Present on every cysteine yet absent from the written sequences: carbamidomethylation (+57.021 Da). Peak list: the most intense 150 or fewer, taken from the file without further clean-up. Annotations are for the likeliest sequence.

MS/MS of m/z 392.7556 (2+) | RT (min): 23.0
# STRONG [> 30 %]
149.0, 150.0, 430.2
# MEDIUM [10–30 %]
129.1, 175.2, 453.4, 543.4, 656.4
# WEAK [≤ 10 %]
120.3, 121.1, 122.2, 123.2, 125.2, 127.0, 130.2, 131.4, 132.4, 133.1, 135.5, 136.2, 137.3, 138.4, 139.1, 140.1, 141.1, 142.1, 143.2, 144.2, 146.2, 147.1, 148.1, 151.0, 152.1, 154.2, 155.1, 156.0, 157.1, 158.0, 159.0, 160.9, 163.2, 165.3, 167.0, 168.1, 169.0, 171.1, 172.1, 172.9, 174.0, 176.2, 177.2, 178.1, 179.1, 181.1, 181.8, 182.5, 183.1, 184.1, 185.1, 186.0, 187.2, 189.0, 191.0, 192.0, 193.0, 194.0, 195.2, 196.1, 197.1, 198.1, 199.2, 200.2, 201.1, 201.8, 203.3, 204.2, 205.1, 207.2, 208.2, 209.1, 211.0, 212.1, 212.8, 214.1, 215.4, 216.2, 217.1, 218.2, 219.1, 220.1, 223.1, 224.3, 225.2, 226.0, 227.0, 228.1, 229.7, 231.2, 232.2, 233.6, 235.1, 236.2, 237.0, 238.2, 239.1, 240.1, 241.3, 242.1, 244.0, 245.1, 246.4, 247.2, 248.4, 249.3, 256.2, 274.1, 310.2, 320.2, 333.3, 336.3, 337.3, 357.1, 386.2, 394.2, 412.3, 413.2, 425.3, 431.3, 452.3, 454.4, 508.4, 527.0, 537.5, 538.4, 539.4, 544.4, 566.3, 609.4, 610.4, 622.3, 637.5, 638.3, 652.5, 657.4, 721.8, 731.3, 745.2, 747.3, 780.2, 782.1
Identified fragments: {"175.2": "y1 +R", "333.3": "y3 +TG", "430.2": "y4 +P", "543.4": "y5 +I", "656.4": "y6 +L", "242.1": "b2 +KL", "452.3": "b4 +IP", "610.4": "b6 +TG", "157.1": "y1-18", "158.0": "y1-17", "412.3": "y4-18", "413.2": "y4-17", "224.3": "b2-18", "337.3": "b3-18", "431.3": "y4 isotope", "544.4": "y5 isotope", "657.4": "y6 isotope"}
Plausible peptides:
#1 KLIPTGR (very strong, 99%)
Monoisotopic mass: 783.4967 Da
Intensity explained: 23%
Bonds covered: 5 of 6
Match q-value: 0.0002
Protein: D-threitol dehydrogenase (dthD, A0QYC2)
Location: 218-224
Order taken from the database: T5-G6

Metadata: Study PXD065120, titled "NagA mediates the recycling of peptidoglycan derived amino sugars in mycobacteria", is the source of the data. Sample species: Mycolicibacterium smegmatis. Sample details: material: whole cells; medium: Middlebrook 7H9; time: mid-exponential phase (OD600 0.8); genotype: nagA deletion mutant. The proteins underwent trypsin digestion. The mass spectrometer was Orbitrap Fusion. Fragments were measured at unit resolution, so match them within 0.5 m/z.